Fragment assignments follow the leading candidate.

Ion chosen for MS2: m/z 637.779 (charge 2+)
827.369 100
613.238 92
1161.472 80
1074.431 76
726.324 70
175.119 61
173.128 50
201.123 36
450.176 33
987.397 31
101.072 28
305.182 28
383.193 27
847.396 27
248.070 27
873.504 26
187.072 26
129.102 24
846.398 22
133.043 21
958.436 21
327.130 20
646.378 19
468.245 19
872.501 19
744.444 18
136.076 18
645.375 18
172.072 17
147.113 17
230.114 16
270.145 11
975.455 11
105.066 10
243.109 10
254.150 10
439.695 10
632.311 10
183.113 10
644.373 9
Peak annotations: 827.369 (y6), 613.238 (y4), 1161.472 (y9), 1074.431 (y8), 726.324 (y5), 175.119 (y1), 173.128 (a2), 201.123 (b2), 450.176 (y3), 987.397 (y7), 248.070 (int. SC(+57.02)), 133.043 (immonium C(cam)), 136.076 (immonium Y), 270.145 (b3-H2O), 183.113 (b2-H2O)
First choice: ISSC(+57.02)TLYC(+57.02)DR (99%)
Modifications: carbamidomethylation on C4 and carbamidomethylation on C8 | Elemental formula: C51H83N15O19S2 | Intensity explained: 61% | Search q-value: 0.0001 | Protein match: Cleavage and polyadenylation specificity factor subunit (SHCRBa_014_A20_F_120, A0A059PZC9)

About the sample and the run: Peptides were generated by digestion with trypsin. Data were collected on Q Exactive.